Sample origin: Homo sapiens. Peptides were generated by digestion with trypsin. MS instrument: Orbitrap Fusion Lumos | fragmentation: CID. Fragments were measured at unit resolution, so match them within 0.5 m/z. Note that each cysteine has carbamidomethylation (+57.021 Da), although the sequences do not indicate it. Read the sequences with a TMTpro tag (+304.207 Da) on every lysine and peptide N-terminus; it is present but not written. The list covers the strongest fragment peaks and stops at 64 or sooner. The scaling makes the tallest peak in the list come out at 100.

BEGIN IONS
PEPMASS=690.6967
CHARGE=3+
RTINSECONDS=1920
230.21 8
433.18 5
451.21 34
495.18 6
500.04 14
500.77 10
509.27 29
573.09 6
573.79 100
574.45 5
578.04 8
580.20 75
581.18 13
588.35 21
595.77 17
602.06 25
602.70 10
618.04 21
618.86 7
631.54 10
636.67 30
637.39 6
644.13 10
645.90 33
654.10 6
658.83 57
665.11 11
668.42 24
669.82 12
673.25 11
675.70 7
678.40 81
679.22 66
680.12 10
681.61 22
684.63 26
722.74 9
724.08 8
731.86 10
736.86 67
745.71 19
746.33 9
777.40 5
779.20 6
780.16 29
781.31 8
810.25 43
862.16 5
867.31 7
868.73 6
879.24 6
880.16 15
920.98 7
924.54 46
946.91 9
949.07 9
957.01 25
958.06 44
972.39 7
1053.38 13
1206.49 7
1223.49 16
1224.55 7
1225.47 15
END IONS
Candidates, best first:
1) SCQVTHEGSTVEK - very strong, 99%
Calculated mass: 2069.0708 Da
Error: -1.2 ppm
Matched intensity: 50%
Backbone bonds with an ion: 8 of 12
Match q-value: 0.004
Peptide ends: one end was not made by the enzyme
Order not shown by the fragments: S1-V4, T10-V11
Fragment ions: 433.18: y(1)-H2O; 451.21: y(1); 509.27: b(6)++; 573.79: b(7)++; 580.20: y(2); 581.18: y(2) 13C; 595.77: y(8)++; 602.06: b(8)++; 636.67: b(9)-H2O++; 645.90: b(9)++; 684.63: precursor-H2O+++; 736.86: b(11)-H2O++; 745.71: b(11)++; 779.20: b(4); 780.16: y(4); 781.31: y(4) 13C; 810.25: b(12)++; 862.16: b(5)-H2O; 867.31: y(5); 880.16: b(5); 924.54: y(6); 1053.38: y(7)